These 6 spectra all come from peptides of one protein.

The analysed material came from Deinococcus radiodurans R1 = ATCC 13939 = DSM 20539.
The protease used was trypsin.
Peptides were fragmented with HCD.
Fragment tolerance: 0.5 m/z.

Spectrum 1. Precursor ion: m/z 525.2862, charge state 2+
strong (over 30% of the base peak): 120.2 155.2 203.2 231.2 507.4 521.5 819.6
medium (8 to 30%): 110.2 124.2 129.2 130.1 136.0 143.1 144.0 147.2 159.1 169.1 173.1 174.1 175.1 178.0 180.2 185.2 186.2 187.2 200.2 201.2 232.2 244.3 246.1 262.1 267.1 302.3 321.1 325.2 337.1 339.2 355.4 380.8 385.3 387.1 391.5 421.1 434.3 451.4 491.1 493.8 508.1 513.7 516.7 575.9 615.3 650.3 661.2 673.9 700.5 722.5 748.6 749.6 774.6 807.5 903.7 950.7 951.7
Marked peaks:
y1 147.2
y4 434.3
y5 521.5
y7 748.6
y8 819.6
y9 950.7
b2 231.2
b3 302.3
b9 903.7
a2 203.2
precursor-H2O++ 516.7
y9 13C 951.7
Match: VMANLSLSSK (confidence 99%)

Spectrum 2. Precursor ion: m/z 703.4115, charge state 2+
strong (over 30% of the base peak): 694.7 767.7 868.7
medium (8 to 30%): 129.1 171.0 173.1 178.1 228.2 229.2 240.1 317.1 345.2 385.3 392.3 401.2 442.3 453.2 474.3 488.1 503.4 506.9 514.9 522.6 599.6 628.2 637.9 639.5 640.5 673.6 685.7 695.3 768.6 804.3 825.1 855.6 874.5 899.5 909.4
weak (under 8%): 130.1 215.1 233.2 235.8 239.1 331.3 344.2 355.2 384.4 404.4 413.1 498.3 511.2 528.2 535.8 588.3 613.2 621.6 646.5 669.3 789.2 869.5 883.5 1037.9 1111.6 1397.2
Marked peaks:
y5 599.6
y7 767.7
y8 868.7
b6 639.5
b8++ 404.4
b9++ 453.2
b6-H2O 621.6
a2 173.1
b4 or y3 401.2
y9++ or b10++ 503.4
precursor-H2O++ 694.7
y7 13C 768.6
y8 13C 869.5
Match: SLVTHTPAPTLLR (confidence 90%)

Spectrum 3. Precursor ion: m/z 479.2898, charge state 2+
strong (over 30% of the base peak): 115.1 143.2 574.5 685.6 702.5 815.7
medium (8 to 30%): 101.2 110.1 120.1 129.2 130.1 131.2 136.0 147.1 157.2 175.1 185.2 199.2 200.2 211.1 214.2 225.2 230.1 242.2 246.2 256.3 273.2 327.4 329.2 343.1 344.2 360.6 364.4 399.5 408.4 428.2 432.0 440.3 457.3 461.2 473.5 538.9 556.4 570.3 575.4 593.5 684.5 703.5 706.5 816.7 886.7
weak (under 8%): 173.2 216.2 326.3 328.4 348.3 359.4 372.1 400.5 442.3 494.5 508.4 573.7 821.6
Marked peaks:
y1 147.1
y2 246.2
y3 359.4
y4 473.5
y5 574.5
y6 702.5
y7 815.7
y7++ 408.4
y8 886.7
b2 143.2
b3 256.3
y1-H2O 129.2
y5-H2O 556.4
a2 115.1
y6-H2O or a7 684.5
y5 13C 575.4
y6 13C 703.5
y7 13C 816.7
Match: AALQTNLVK (confidence 99%)

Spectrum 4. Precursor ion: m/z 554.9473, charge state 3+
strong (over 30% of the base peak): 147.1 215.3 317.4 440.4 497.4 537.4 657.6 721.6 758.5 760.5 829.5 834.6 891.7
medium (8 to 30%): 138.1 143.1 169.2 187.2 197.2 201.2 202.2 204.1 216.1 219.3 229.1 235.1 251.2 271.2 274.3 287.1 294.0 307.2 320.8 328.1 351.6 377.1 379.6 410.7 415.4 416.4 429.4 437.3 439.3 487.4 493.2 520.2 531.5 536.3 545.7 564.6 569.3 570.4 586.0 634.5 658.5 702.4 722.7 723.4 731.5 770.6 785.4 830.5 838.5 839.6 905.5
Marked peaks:
y1 147.1
y3 317.4
y4 416.4
y5 487.4
y6 634.5
y7 721.6
y8 834.6
b4 440.4
b8 758.5
b9 829.5
b9++ 415.4
b15++ 702.4
b5-NH3 570.4
y7 13C 722.7
b9 13C 830.5
Match: HSNTFGGGALSM(ox)AVGLK (confidence 99%)

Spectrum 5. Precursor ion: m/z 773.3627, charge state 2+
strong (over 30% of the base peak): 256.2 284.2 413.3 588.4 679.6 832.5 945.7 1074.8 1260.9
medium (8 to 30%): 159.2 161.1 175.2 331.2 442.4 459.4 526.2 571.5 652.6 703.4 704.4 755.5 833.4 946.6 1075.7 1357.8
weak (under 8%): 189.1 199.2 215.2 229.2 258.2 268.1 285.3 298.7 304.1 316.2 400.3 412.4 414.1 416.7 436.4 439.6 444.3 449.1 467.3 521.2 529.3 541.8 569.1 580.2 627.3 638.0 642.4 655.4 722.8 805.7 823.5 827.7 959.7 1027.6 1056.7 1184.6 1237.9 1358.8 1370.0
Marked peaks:
y1 175.2
y3 331.2
y4 459.4
y5 588.4
y6 703.4
y7 832.5
y7++ 416.7
y8 945.7
y9 1074.8
y10 1260.9
y11 1357.8
y11++ 679.6
b2 189.1
y2-H2O 256.2
y4-NH3 442.4
y5-NH3 571.5
y9-H2O 1056.7
b3-H2O 268.1
a2 161.1
a3 258.2
a4 444.3
immonium W 159.2
y7 13C 833.4
y8 13C 946.6
y9 13C 1075.7
y11 13C 1358.8
Match: TSPWELEDEQGVR (confidence 99%)

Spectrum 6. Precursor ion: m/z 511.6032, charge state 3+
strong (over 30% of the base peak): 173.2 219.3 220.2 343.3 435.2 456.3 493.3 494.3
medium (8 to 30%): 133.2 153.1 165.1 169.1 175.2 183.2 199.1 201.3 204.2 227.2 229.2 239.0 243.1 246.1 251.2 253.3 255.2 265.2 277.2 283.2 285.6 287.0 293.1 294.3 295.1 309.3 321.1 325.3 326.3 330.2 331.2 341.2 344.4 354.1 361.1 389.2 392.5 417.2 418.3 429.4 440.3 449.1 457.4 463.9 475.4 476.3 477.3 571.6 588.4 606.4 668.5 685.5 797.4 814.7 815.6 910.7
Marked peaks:
y1 175.2
y2 246.1
y3 343.3
y4 456.3
y5 571.6
y6 685.5
y7 814.7
b2 201.3
b3 330.2
b4 493.3
b5 606.4
y3-H2O 325.3
y3-NH3 326.3
b2-H2O 183.2
b4-H2O 475.4
b5-H2O 588.4
a2 173.2
y4 13C 457.4
Match: SLEYLLENDLPAR (confidence 99%)

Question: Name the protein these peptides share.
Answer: Ornithine aminotransferase, putative (DR_1415, Q9RUH1).

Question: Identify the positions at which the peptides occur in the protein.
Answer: TSPWELEDEQGVR (76-88), AALQTNLVK (133-141), HSNTFGGGALSMAVGLK (338-354), SLEYLLENDLPAR (355-367), VMANLSLSSK (437-446), SLVTHTPAPTLLR (481-493).

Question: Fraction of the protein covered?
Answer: Covered: 75 of 510 residues = 15%.